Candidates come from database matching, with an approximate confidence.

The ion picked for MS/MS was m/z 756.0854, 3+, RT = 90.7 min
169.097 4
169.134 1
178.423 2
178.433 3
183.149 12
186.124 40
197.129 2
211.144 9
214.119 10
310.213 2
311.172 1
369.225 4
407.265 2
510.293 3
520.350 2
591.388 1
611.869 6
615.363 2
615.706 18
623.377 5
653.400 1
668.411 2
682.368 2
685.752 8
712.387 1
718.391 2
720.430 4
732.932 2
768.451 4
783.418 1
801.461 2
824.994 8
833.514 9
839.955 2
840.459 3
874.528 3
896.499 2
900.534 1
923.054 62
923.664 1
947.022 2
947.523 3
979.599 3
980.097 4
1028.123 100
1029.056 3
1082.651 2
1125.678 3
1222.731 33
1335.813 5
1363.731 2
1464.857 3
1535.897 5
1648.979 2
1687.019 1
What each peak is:
| m/z | ion |
|---|---|
| 183.149 | a2 |
| 211.144 | b2 |
| 947.523 | y16 2+ iso1 |
| 840.459 | y14 2+ iso1 |
| 896.499 | y15 2+ |
| 947.022 | y16 2+ |
| 718.391 | y18 3+ |
| 682.368 | y11 2+ |
| 839.955 | y14 2+ |
| 1363.731 | y11 |
| 783.418 | y13 2+ |
Plausible peptides:
#1 LPYTIITTPPLKDFSLW[+3.9949]EK (30%)
Measured neutral mass: 2265.234 Da

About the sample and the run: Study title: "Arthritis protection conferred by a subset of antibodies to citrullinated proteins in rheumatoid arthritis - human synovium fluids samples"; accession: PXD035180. Sample species: Homo sapiens. Recorded for this sample: material: synovial fluid, immunoprecipitated; clinical group: rheumatoid arthritis. The proteins were cleaved with trypsin. The measurements used Orbitrap Fusion Lumos as the mass spectrometer and HCD for fragmentation.